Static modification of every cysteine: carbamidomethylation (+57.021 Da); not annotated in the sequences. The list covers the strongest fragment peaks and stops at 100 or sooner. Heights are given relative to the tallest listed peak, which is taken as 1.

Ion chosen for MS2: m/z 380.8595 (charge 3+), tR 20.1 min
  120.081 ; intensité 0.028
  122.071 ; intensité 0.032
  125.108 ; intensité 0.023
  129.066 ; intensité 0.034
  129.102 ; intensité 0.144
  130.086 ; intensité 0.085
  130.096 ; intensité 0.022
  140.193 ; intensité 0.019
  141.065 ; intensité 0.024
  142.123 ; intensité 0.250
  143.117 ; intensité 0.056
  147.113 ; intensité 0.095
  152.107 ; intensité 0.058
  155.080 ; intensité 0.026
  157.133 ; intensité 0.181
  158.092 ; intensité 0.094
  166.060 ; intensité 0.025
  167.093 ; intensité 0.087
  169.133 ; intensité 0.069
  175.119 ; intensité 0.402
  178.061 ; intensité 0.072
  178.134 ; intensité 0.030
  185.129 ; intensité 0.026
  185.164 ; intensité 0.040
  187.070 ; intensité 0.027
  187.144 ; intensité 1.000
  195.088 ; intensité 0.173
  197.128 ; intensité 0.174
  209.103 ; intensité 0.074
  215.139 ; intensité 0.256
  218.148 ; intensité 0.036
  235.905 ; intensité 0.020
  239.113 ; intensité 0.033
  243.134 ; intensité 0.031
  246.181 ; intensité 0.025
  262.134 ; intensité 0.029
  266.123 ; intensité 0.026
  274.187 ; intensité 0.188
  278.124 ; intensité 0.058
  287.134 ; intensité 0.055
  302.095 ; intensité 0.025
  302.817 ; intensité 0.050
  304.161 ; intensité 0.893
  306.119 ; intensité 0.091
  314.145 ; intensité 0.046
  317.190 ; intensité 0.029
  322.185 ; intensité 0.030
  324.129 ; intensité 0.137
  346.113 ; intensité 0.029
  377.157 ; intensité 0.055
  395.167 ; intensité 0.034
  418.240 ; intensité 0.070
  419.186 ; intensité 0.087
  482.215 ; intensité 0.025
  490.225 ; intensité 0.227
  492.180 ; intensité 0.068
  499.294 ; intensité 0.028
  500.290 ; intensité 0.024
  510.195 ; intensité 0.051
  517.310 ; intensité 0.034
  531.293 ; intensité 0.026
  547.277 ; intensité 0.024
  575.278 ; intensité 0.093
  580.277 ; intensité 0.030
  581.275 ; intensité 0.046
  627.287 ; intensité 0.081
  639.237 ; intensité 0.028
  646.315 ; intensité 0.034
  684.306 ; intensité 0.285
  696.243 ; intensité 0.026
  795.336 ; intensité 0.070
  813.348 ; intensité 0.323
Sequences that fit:
* ITIEGHADER [0.99]
Chemical formula: C47H77N15O18
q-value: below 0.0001
Protein's organism: Proteus mirabilis
Precursor neutral mass: 1139.557 Da
Residues whose order the peaks leave open: I1-T2
Peak identities: [(175.119, "y(1)"), (304.161, "y(2)"), (419.186, "y(3)"), (490.225, "y(4)"), (627.287, "y(5)"), (314.145, "y(5)++"), (684.306, "y(6)"), (813.348, "y(7)"), (215.139, "b(2)"), (158.092, "y(1)-NH3"), (287.134, "y(2)-NH3"), (795.336, "y(7)-H2O"), (197.128, "b(2)-H2O"), (187.144, "a(2)"), (167.093, "internal-GH-CO"), (187.070, "internal-EG"), (195.088, "internal-GH"), (209.103, "internal-HA"), (243.134, "internal-IE"), (266.123, "internal-GHA"), (306.119, "internal-EGH-H2O"), (324.129, "internal-EGH"), (395.167, "internal-EGHA")]

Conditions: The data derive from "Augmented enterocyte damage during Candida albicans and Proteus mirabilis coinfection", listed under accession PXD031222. The study's record names Candida albicans and Proteus mirabilis HI4320. Sample details: strain: HI4320; medium: KBM cell culture medium; treatment: none (unconditioned medium); time: 5 h. The sample was digested using trypsin. The mass spectrometer was Q Exactive HF.